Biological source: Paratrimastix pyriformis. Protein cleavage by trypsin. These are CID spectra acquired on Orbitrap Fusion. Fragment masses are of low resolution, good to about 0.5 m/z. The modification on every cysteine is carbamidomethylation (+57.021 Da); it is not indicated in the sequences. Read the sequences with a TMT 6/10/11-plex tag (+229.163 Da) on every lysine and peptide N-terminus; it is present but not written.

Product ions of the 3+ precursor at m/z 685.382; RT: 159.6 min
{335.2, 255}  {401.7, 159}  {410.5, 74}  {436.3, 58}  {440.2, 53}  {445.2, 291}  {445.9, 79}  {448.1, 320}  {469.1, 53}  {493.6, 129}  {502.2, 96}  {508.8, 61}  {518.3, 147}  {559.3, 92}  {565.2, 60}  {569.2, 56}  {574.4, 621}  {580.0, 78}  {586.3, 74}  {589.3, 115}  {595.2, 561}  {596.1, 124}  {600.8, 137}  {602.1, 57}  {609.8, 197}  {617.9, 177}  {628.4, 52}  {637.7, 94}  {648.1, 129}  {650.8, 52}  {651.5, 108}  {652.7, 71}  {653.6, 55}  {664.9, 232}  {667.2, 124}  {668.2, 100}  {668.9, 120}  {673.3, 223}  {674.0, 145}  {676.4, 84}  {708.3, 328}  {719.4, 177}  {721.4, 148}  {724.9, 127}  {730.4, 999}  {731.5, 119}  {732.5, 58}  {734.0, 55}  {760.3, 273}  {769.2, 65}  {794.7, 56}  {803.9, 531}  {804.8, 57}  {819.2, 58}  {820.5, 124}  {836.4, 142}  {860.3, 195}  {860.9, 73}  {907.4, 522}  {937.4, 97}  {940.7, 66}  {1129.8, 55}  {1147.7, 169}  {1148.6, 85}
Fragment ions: 335.2 (y2 +CR), 448.1 (y3 +L), 595.2 (y4 +F), 708.3 (y5 +L), 836.4 (y6 +Q), 937.4 (y7 +T), 1147.7 (y9 +PL), 574.4 (y9^2), 617.9 (y10^2 +S), 648.1 (b4), 719.4 (b5 +A), 820.5 (b6 +T), 907.4 (b7 +S), 559.3 (b9^2 +PL), 609.8 (b10^2 +T), 674.0 (b11^2 +Q), 730.4 (b12^2 +L), 803.9 (b13^2 +F), 860.3 (b14^2 +L), 940.7 (b15^2 +C), 565.2 (y9-18^2), 493.6 (b8-18^2), 600.8 (b10-18^2), 664.9 (b11-18^2), 721.4 (b12-18^2), 596.1 (y4 M+1), 1148.6 (y9 M+1)
Top hit: FGLTATSPLTQLFLCR (0.99)
Elemental formula: C91[13C]4H153N22[15N]O25S; Calculated mass: 2053.1233 Da; Share of listed intensity explained: 66%; Bonds covered: 11 of 15; From protein: Non-specific serine/threonine protein kinase (PAPYR_3145, A0ABQ8UMX0); Taxon: Paratrimastix pyriformis; Neutral mass: 2053.124 Da; Order not fixed by the main ion series: F1-T4, P8-L9